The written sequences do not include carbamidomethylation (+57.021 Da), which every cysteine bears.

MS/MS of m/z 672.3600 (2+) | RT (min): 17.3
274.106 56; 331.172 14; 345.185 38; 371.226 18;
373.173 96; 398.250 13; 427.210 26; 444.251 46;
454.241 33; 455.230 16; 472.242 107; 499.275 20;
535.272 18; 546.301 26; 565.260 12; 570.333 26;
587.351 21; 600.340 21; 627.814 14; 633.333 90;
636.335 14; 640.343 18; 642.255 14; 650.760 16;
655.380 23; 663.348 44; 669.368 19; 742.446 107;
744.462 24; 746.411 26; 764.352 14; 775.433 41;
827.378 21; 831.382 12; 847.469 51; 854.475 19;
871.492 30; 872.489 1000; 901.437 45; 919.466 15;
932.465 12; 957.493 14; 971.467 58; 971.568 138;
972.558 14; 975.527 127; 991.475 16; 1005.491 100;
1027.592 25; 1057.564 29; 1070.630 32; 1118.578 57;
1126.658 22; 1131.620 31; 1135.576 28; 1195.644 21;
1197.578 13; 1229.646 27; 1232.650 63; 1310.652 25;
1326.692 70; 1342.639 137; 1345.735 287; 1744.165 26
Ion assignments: 872.489 -> y9+, 971.568 -> y10+, 472.242 -> b5+, 373.173 -> b4+, 274.106 -> b3+, 444.251 -> a5+, 663.348 -> precursor-H2O++, 775.433 -> y8+, 454.241 -> b5-H2O+, 1070.630 -> y11+, 570.333 -> y6-NH3+, 587.351 -> y6+, 600.340 -> y12++, 854.475 -> y9-H2O+, 371.226 -> y4-NH3+
Interpretation: SGEVVPTSQALAGK (90%)
PTMs: none; Molecular formula: C57H98N16O21; Precursor error: -2.8 ppm; Observed mass: 1342.705 Da; Residues whose order the peaks leave open: S1-G2, T7-S8, Q9-K14

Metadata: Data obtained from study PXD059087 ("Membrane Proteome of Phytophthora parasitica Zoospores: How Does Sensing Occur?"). The sample is from Phytophthora nicotianae. Conditions of this sample: material: zoospore flagella membrane fraction; time: zoospore stage; medium: V8 liquid medium, then 2% water agar for 7 days, zoospores released in water; extract: membrane-enriched (Mem-PER), SDS-PAGE gel band in-gel tryptic digest. Proteins were proteolysed with trypsin. The instrument in this experiment was timsTOF Pro.